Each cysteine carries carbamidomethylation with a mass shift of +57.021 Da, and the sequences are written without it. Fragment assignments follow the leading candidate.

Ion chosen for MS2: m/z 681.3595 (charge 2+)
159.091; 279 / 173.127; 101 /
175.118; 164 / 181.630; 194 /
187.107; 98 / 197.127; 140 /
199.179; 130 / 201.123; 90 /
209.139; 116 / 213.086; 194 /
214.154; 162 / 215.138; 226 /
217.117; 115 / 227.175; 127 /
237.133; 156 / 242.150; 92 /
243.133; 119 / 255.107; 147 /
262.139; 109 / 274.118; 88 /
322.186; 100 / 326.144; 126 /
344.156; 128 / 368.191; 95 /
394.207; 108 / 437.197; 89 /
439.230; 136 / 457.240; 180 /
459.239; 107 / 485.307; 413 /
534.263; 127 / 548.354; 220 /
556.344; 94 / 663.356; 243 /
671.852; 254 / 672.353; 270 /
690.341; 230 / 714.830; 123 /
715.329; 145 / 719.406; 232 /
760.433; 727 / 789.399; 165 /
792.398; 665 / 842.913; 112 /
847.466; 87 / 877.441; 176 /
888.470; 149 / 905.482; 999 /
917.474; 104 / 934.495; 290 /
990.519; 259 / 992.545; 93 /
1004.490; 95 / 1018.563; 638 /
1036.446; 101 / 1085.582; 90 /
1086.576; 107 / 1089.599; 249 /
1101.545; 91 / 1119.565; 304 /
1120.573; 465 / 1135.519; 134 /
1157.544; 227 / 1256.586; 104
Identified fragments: {"175.118": "y1", "322.186": "y2", "663.356": "y5", "792.398": "y6", "905.482": "y7", "1018.563": "y8", "1089.599": "y9", "344.156": "b5", "457.240": "b6", "255.107": "b4-H2O", "326.144": "b5-H2O", "439.230": "b6-H2O", "672.353": "precursor-H2O²⁺"}
Match: GGASALIENNLFR
P(correct): 99%
Next best: none close
Modifications: none; Formula: C59H96N18O19; Calculated mass: 1360.7099 Da; Precursor mass error: -4.0 ppm; Intensity explained: 32%; Bonds covered: 7 of 12; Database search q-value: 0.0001; From protein: Nucleoporin NUP192 (NUP192, P47054); Protein's organism: Saccharomyces cerevisiae; Precursor neutral mass: 1360.704 Da; Order taken from the database: G1-S4, N9-L11

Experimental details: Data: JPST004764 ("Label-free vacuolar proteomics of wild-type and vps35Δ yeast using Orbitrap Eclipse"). Source organism: Saccharomyces cerevisiae. Vacuole isolation from stationary-phase cells; digestion with the Preomics iST kit; label-free DDA on an Orbitrap Eclipse with FAIMS (-45/-65 V); Proteome Discoverer search against UniProt yeast, 1% FDR. Sample details: strain: BY4741; material: isolated vacuoles; genotype: vps35 deletion; time: stationary phase. Protein cleavage by trypsin. The mass spectrometer used was Orbitrap Eclipse, with HCD as the fragmentation method.